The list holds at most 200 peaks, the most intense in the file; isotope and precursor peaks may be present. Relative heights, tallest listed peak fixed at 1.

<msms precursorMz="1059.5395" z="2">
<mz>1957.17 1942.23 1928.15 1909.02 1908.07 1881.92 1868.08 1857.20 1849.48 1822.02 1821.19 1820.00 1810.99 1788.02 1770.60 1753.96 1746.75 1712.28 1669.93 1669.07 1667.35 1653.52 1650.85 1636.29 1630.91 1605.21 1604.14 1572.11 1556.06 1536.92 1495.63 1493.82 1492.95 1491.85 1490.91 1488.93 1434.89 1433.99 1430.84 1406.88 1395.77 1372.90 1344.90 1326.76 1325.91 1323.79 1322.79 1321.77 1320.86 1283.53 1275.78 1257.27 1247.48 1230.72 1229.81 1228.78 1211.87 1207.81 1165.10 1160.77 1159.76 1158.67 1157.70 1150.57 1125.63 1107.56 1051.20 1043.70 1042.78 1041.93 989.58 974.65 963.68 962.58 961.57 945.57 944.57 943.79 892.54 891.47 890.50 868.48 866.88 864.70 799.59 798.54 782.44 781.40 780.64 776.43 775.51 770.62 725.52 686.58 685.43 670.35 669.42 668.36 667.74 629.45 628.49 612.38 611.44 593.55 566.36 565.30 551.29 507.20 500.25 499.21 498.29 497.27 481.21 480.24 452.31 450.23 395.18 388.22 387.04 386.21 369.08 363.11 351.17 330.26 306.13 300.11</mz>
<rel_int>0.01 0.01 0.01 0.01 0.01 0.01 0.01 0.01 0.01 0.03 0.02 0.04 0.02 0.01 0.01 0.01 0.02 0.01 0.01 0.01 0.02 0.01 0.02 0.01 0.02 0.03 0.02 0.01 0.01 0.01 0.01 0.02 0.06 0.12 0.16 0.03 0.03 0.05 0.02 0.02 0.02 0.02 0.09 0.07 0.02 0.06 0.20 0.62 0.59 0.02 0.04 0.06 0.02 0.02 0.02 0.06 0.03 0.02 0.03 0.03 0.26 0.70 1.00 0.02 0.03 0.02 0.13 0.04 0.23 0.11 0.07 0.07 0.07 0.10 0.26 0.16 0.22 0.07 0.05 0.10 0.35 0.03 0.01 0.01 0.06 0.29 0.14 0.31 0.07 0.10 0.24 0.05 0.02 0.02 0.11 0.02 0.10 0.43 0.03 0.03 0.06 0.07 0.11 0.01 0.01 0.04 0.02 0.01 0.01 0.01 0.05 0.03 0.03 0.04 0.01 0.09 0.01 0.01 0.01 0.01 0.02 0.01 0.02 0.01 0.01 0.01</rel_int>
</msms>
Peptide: (cam)-QISELGIYPAVDPLDSTSR (prob. 0.50)
Peak assignments: 450.23 y4, 565.30 y5, 775.51 y7, 890.50 y8, 989.58 y9, 1157.70 y11, 1320.86 y12, 1490.91 y14, 1820.00 y17, 628.49 b5, 685.43 b6, 798.54 b7, 961.57 b8, 1228.78 b11, 497.27 b4-H2O, 498.29 b4-NH3, 611.44 b5-NH3, 668.36 b6-NH3, 780.64 b7-H2O, 781.40 b7-NH3, 944.57 b8-NH3, 1211.87 b11-NH3, 1325.91 b12-H2O, 1326.76 b12-NH3, 1650.85 b15-H2O, 770.62 a7, 499.21 b4-NH3 isotope, 566.36 y5 isotope, 629.45 b5 isotope, 669.42 b6-NH3 isotope, 686.58 b6 isotope, 776.43 y7 isotope, 782.44 b7-NH3 isotope, 799.59 b7 isotope, 891.47 y8 isotope, 945.57 b8-NH3 isotope, 962.58 b8 isotope, 1158.67 y11 isotope, 1229.81 b11 isotope, 1491.85 y14 isotope, 1821.19 y17 isotope

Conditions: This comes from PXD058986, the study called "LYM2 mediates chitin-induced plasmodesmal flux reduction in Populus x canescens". Organism: Populus tremula x Populus alba. Recorded for this sample: strain: INRA 717-1B4; material: leaf; extract: chitin bead affinity pull-down, SDS-PAGE gel slice in-gel tryptic digest. Peptides were generated by digestion with trypsin. The instrument was LTQ Orbitrap Velos. Low-resolution MS/MS; allow 0.5 m/z on fragment masses.